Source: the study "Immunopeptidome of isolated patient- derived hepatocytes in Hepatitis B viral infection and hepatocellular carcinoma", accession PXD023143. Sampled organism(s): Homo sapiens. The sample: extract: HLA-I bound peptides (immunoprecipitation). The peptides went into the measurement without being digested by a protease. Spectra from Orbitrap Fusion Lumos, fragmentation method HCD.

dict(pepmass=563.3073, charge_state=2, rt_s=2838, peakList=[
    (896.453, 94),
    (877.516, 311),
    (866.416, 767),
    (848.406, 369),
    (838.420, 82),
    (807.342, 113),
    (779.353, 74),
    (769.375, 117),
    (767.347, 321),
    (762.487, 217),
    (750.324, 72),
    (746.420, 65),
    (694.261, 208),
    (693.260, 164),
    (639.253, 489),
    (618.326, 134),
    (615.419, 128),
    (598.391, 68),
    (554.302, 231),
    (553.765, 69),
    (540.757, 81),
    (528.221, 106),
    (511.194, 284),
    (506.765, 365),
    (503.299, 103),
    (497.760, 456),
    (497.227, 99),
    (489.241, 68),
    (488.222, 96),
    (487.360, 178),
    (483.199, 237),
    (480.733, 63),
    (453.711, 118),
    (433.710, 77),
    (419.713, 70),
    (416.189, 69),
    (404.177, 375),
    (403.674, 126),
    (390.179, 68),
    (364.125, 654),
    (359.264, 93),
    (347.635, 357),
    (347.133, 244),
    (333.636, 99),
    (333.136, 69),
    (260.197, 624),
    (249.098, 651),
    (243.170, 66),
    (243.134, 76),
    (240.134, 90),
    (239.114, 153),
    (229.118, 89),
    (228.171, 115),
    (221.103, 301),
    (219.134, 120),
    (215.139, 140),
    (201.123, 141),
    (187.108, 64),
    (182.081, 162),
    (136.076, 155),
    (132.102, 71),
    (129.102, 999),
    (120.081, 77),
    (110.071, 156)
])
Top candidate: [Gln->pyro-Glu]-QHDFQKVKL
Conf.: 0.99
Mods: cyclisation to pyroglutamate on the N-terminus
Elemental formula: C52H80N14O14
Theoretical neutral mass: 1124.5978 Da
Precursor mass error: +2.0 ppm
Share of listed intensity explained: 57%
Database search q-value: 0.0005
Source protein: Testis-expressed protein 10 (TEX10, Q9NXF1)
Residues: 8-16
Species: Homo sapiens
Measured neutral mass: 1124.600 Da
Residues the ladder does not order: Q1-H2
Ions assigned: 110.071 immonium H; 120.081 immonium F; 132.102 y1+; 221.103 a2+; 228.171 int(KV); 243.170 y2-NH3+; 249.098 b2+; 260.197 y2+; 359.264 y3+; 364.125 b3+; 433.710 b7++; 483.199 a4+; 487.360 y4+; 489.241 b8-NH3++; 497.760 b8++; 503.299 int(FQKV); 511.194 b4+; 528.221 int(HDFQ); 554.302 prec-H2O++; 598.391 y5-NH3+; 615.419 y5+; 639.253 b5+; 750.324 b6-NH3+; 762.487 y6+; 767.347 b6+; 838.420 a7+; 848.406 b7-H2O+; 866.416 b7+; 877.516 y7+